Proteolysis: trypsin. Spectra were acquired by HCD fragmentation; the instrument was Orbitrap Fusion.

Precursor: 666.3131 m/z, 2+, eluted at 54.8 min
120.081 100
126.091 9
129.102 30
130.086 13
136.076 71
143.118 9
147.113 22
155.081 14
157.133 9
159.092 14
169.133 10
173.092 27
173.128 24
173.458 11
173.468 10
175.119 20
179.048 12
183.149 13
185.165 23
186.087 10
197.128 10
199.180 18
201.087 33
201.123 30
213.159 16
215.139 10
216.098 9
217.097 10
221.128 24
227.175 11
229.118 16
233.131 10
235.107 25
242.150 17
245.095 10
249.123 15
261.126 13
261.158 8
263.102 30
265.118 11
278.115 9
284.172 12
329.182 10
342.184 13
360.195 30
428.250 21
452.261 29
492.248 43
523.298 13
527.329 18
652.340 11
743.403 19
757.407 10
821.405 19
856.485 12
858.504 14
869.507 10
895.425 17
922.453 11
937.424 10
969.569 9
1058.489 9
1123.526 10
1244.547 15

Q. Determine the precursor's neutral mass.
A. The expression (m/z − 1.00728) × 2 evaluates to 1330.612 Da.

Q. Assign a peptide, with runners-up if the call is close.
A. FDFTSLEPM[+15.9949]TK 99%

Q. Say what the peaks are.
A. 147.11 y(1), 492.25 y(4), 821.41 y(7), 922.45 y(8), 263.10 b(2), 937.42 b(8), 129.10 y(1)-H2O, 130.09 y(1)-NH3, 428.25 y(4)-CH4SO, 757.41 y(7)-CH4SO, 245.10 b(2)-H2O, 235.11 a(2), 120.08 imm F